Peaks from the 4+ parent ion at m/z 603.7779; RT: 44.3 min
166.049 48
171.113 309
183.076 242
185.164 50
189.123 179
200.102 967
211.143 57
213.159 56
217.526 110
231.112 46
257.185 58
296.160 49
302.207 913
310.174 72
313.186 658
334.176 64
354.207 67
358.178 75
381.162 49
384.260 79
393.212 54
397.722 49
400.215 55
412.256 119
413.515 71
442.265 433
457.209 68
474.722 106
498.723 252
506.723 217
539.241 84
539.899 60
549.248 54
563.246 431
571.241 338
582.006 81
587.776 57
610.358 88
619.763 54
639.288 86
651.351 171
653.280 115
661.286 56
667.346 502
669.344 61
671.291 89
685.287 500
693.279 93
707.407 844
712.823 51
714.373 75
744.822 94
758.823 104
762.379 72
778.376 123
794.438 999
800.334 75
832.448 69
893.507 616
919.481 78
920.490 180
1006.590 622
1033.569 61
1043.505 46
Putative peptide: RRGHNEM(+15.99)DEPMFTQPLM(+15.99)YK
How sure: 0.80
Other candidates: RRGHNEMDEPM(+15.99)FTQPLM(+15.99)YK (0.20)
Protein's organism: Mus musculus
Fragment matches (top candidate):
y2 310.174
y3 457.209
y5 667.346
y5^2 334.176
y9^2 587.776
b8^2 506.723
b9^2 571.241
b9^3 381.162
b10^2 619.763
b10^3 413.515
b11^2 685.287
b12^2 758.823
b13^3 539.899
y3-64 393.212
y6-17 778.376
y7-64 832.448
b13-18^2 800.334
Probably co-isolated: AQLVSPPAPPTK/2 at m/z 603.35, with b2 200.102, b3 313.186, b4 412.256, y4 442.265, y7 707.407, y8 794.438, y9 893.507, y10 1006.590

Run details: The material is from Mus musculus. Sample conditions: strain: NRAS-mutated mouse melanoma cells; material: cultured melanoma cells; medium: HAM F-12 with 10% fetal bovine serum; extract: anti-ARAF immunoprecipitation, on-bead tryptic digest. Proteins were proteolysed with trypsin. Measured on Q Exactive HF-X (HCD).